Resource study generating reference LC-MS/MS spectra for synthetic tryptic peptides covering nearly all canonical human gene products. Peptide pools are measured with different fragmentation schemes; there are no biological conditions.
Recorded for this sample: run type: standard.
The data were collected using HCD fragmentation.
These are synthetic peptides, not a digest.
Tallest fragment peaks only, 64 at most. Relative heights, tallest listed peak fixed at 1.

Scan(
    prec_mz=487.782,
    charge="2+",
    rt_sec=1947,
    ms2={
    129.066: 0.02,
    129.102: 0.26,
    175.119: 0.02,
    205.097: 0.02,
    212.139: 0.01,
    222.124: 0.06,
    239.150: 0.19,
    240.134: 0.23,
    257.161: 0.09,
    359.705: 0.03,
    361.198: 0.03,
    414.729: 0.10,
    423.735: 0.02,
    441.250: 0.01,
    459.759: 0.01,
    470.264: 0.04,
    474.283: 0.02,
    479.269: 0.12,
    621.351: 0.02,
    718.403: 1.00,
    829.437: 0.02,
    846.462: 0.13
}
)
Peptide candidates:
1. KQPFLWR: firm
Molecular formula: C48H71N13O9 | Intensity explained: 79%
Annotated peaks: y_1 at 175.119, b_2-H2O at 239.150, b_2-NH3 at 240.134, b_2 at 257.161, y_5++ at 359.705, y_2 at 361.198, y_6++ at 423.735, y_3 at 474.283, precursor-NH3++ at 479.269, y_4 at 621.351, y_5 at 718.403, y_6-NH3 at 829.437, y_6 at 846.462